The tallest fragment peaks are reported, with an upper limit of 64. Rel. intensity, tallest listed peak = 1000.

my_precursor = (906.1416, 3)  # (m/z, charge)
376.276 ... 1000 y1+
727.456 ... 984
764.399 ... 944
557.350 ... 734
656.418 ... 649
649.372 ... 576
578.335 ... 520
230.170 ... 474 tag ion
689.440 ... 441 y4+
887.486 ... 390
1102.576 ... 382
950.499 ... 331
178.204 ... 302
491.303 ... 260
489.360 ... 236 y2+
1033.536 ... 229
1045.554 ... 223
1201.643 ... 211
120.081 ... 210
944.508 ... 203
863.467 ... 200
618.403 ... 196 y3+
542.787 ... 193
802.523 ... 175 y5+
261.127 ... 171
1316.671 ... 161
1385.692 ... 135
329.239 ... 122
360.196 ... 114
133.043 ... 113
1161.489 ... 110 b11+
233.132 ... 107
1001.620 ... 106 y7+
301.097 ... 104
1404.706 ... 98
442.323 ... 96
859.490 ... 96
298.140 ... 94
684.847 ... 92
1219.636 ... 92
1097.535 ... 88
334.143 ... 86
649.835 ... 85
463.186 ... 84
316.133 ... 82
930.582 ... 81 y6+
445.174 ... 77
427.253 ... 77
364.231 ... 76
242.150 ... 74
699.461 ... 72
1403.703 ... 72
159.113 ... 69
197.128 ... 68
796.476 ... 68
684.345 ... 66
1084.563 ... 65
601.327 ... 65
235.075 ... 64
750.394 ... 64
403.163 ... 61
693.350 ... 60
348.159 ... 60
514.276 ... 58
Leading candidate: LEGDSTDLSDQIAELQAQIAELK(+229.16)
ID confidence: probable
Modifications: a TMT 6/10/11-plex tag on K23 | Calculated mass: 2715.4017 Da | Precursor error: +0.5 ppm | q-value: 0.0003 | Source protein: Myosin-9 (Myh9, Q8VDD5) | Residues: 1053-1075 | Stretches of unproven order: L1-Q11, I12-Q16

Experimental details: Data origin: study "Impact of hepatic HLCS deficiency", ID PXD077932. The sample analysed here came from Mus musculus. Conditions of this sample: run type: fraction series; material: liver; genotype: Hlcs floxed; time: 24 h fasted; tmt mix: eGFP-injected control and iCre-injected Hlcs liver knockout; fraction: 1. The protease used was trypsin. Mass spectrometer Orbitrap Fusion Lumos, fragmentation HCD.